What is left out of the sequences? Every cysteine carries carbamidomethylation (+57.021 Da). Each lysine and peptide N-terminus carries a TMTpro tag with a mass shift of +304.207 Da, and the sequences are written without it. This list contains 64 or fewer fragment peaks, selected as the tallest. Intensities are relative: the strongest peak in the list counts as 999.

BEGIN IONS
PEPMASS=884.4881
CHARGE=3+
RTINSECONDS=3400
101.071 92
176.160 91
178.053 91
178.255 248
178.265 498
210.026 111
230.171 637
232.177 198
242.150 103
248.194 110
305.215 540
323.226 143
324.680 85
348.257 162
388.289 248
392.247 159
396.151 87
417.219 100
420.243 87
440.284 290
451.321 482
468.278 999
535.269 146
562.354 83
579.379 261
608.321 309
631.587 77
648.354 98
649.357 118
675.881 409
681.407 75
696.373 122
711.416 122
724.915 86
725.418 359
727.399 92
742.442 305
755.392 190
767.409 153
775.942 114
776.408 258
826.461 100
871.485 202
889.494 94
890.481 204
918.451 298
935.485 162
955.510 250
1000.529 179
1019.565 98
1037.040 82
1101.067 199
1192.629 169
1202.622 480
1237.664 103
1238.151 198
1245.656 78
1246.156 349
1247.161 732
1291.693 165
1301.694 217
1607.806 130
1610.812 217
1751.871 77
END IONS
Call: SSEFYKVTTEEYQK (prob. 99%)
Formula: C102[13C]21H190N20[15N]6O37
Error: +4.3 ppm
Explained intensity: 39%
Backbone bonds with an ion: 12 of 13
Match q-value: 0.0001
Protein match: MICOS complex subunit Mic19 (Chchd3, Q9CRB9)
Location: 152-165
Protein's organism: Mus musculus
Neutral mass: 2650.442 Da
Marked peaks:
451.321,y(1)
579.379,y(2)
742.442,y(3)
871.485,y(4)
1000.529,y(5)
1202.622,y(7)
1301.694,y(8)
392.247,b(1)
608.321,b(3)
755.392,b(4)
918.451,b(5)
675.881,b(6) 2+
725.418,b(7) 2+
775.942,b(8) 2+
826.461,b(9) 2+
955.510,b(11) 2+
1037.040,b(12) 2+
1101.067,b(13) 2+
562.354,y(2)-NH3
727.399,a(4)
101.071,Q immonium
305.215,intact tag

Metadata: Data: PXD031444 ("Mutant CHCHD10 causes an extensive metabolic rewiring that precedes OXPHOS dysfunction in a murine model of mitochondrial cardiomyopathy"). Sample source (organism): Mus musculus. Experimental condition: material: heart. The protease used was trypsin. Instrument: Orbitrap Fusion Lumos, HCD.